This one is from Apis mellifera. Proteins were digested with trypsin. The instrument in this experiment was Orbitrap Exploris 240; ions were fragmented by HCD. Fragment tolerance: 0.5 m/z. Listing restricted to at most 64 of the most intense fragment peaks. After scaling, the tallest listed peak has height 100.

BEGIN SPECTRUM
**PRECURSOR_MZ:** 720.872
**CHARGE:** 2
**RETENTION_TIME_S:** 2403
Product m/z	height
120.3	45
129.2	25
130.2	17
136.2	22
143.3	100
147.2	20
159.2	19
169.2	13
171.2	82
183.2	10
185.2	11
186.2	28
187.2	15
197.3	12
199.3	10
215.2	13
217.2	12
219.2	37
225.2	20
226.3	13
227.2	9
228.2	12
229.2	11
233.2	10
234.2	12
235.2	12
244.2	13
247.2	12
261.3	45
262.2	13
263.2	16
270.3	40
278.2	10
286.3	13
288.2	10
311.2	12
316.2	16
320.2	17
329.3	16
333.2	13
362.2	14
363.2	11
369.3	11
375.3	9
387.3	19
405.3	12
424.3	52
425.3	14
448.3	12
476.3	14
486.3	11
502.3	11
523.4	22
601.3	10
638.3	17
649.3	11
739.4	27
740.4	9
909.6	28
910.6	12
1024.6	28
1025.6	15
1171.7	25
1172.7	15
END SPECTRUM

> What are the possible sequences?
GIVFDGLTDVYNK
P(correct): 0.99
Could also be: none

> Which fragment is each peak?
y1 +K	147.2
y2 +N	261.3
y3 +Y	424.3
y4 +V	523.4
y5 +D	638.3
y6 +T	739.4
y8 +GL	909.6
y9 +D	1024.6
y10 +F	1171.7
b2 +GI	171.2
b3 +V	270.3
y1-18	129.2
y2-17	244.2
a2	143.3
immonium F	120.3
immonium Y	136.2
y3 M+1	425.3
y6 M+1	740.4
y8 M+1	910.6
y9 M+1	1025.6
y10 M+1	1172.7

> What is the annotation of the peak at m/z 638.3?
For m/z 638.3, the assignment is y5: the last 5 residues (DVYNK), charge 1+.